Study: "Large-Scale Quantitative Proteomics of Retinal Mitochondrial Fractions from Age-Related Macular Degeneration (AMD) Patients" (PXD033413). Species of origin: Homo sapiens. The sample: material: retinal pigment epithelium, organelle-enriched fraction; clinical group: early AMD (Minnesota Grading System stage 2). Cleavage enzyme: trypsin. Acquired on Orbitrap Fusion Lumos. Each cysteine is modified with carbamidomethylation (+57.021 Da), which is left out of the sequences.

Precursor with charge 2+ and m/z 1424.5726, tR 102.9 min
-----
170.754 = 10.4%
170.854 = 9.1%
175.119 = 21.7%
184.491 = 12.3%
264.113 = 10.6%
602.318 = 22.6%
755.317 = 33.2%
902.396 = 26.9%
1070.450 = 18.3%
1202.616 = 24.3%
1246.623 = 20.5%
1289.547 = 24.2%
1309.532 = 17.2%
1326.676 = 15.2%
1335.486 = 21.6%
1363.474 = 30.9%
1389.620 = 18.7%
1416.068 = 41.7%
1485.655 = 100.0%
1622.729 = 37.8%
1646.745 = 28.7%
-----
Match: MVCCSAWSEDHPVCNLFTCGFDR - 90%
Intensity explained: 64% | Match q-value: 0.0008 | Neutral mass: 2847.131 Da | Order not fixed by the main ion series: M1-V2, C3-A6, W7-D10, P12-V13, C14-L16, T18-D22
Labelled peaks:
y1	175.119
y6	755.317
y7	902.396
y17^2	1070.450
y10	1289.547
y21^2	1309.532
b11	1363.474
precursor-NH3^2	1416.068
y12	1485.655
y13	1622.729